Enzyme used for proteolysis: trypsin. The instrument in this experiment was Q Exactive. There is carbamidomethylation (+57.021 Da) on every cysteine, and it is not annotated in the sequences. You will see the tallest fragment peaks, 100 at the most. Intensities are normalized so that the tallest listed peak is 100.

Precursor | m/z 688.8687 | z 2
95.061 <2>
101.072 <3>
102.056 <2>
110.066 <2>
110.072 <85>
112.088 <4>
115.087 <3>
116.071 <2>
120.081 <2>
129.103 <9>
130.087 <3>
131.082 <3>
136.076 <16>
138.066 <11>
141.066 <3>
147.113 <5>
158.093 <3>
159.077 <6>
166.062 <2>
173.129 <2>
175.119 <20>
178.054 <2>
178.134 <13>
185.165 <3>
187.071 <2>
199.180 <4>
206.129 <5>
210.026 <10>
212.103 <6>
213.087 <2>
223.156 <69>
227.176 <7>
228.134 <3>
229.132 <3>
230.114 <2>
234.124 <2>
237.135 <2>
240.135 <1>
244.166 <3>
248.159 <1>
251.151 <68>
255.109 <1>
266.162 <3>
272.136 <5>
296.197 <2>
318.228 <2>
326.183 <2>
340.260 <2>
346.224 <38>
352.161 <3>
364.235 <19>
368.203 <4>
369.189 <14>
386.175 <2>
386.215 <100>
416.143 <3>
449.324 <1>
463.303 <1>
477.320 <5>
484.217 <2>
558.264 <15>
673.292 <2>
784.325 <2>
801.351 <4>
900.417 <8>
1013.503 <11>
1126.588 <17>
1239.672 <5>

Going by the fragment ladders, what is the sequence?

Charge 2+ and m/z 688.8687 put the neutral mass of the precursor at 1375.723 Da.

y series read C-terminus first; origin at water plus a proton (19.018):
y1 175.119: +156.101 = R
y3 386.215: +211.096 = a gap consistent with N + P
y5 558.264: +172.049 = a gap consistent with D + G
y6 673.292: +115.028 = D
y7 801.351: +128.059 = Q
y8 900.417: +99.066 = V
y9 1013.503: +113.086 = L/I
y10 1126.588: +113.085 = L/I
y11 1239.672: +113.084 = L/I
Gap from the last y ion to MH+: 137.06 = H

b series, read from the N-terminus, starting from a proton (1.007):
b2 251.151: +250.144 = a gap consistent with H + L/I
b3 364.235: +113.084 = L/I
b4 477.320: +113.085 = L/I

Partial sequence: HLLLVQD[172.049][211.096]R. Mass does not tell L from I, so L stands for either.

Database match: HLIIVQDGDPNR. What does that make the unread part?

172.049 = GD (calculated 172.048)
211.096 = PN (calculated 211.096)
Calculated mass 1375.721 Da; observed 1375.723 Da.

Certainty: very strong, 99%
Fragment ions: imm. Q 101.072 | imm. H 110.072 | imm. R-NH3 112.088 | y1-NH3 158.093 | y1 175.119 | int LI-CO 199.180 | int PN 212.103 | int DP 213.087 | a2 223.156 | int LI 227.176 | int VQ 228.134 | b2 251.151 | y2-NH3 272.136 | int LII 340.260 | b3-H2O 346.224 | b3 364.235 | y3-H2O 368.203 | y3-NH3 369.189 | y3 386.215 | int QDGD 416.143 | a4 449.324 | b4 477.320 | y4-NH3 484.217 | y5 558.264 | y6 673.292 | y7-NH3 784.325 | y7 801.351 | y8 900.417 | y9 1013.503 | y10 1126.588 | y11 1239.672